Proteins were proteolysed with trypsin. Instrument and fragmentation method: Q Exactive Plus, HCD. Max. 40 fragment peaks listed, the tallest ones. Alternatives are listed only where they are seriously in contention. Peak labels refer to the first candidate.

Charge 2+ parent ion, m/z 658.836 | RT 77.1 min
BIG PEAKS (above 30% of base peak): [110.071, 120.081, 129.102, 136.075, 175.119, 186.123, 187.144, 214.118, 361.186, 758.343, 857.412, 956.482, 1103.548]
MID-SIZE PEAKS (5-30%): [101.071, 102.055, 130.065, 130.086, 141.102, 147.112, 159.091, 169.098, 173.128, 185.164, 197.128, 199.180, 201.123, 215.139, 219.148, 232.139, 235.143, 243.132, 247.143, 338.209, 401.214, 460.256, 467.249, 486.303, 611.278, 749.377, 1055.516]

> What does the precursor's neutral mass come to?
It is 1315.657 Da, since (m/z − 1.00728) × 2 gives that value.

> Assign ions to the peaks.
102.06 imm E, 120.08 imm F, 136.08 imm Y, 175.12 y1, 186.12 a2, 214.12 b2, 219.15 int(VF-CO), 247.14 int(VF), 361.19 b3, 460.26 b4, 611.28 y5, 758.34 y6, 857.41 y7, 956.48 b8, 1103.55 y9

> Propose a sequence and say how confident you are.
1. NVFVVFYSGER 99%

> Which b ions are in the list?
b2, b3, b4 and b8.

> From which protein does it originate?
V-type proton ATPase subunit a2 (VHA-a2, Q9SJT7), residues 242 to 252; number of other genes with the same peptide: 5.

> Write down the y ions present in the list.
y1, y5, y6, y7 and y9.

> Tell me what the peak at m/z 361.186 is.
The signal at m/z 361.186 is annotated b3: the first 3 residues (NVF), charge 1+.